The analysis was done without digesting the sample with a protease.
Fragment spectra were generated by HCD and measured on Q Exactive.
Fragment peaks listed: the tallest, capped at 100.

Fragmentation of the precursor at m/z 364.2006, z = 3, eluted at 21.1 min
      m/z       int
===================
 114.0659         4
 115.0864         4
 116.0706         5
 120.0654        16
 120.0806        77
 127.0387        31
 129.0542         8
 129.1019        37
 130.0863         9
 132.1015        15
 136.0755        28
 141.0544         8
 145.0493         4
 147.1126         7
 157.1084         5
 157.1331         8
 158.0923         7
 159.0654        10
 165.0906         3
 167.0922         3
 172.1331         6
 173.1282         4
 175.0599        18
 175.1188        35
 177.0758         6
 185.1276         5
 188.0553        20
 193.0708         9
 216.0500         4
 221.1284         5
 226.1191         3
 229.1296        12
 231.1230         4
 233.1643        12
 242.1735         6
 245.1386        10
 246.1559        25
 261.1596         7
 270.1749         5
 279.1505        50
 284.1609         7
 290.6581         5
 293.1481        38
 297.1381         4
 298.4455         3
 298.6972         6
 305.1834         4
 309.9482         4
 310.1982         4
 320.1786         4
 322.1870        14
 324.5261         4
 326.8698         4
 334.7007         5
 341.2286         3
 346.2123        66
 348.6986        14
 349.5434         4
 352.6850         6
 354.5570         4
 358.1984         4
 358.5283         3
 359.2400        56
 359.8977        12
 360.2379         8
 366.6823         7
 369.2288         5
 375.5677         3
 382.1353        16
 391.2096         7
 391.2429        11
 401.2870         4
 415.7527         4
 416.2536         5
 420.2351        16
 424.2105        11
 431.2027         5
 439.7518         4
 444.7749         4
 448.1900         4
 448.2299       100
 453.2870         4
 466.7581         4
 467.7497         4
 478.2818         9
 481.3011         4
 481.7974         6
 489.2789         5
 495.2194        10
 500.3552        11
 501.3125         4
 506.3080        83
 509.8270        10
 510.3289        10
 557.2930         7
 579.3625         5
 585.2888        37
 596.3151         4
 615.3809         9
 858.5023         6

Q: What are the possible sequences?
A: RSFGHFIAR (99%)

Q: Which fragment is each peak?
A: 120.0806 (F immonium) | 157.1084 (y1-H2O) | 157.1331 (int(IA-CO)) | 158.0923 (y1-NH3) | 175.1188 (y1) | 185.1276 (int(IA)) | 229.1296 (y2-NH3) | 233.1643 (int(FI-CO)) | 246.1559 (y2) | 261.1596 (int(FI)) | 293.1481 (b5++) | 322.1870 (y5++) | 341.2286 (y3-H2O) | 358.1984 (p-H2O+++) | 358.5283 (p-NH3+++) | 359.2400 (y3) | 366.6823 (b6++) | 391.2096 (b3) | 420.2351 (a4) | 431.2027 (b4-NH3) | 448.2299 (b4) | 467.7497 (y8++) | 489.2789 (y4-NH3) | 506.3080 (y4) | 557.2930 (a5) | 585.2888 (b5)
Likely interfering peptide: HPDKDVRLL (3+), giving 132.1015 (y1) | 401.2870 (y3) | 500.3552 (y4) | 615.3809 (y5) | 858.5023 (y7)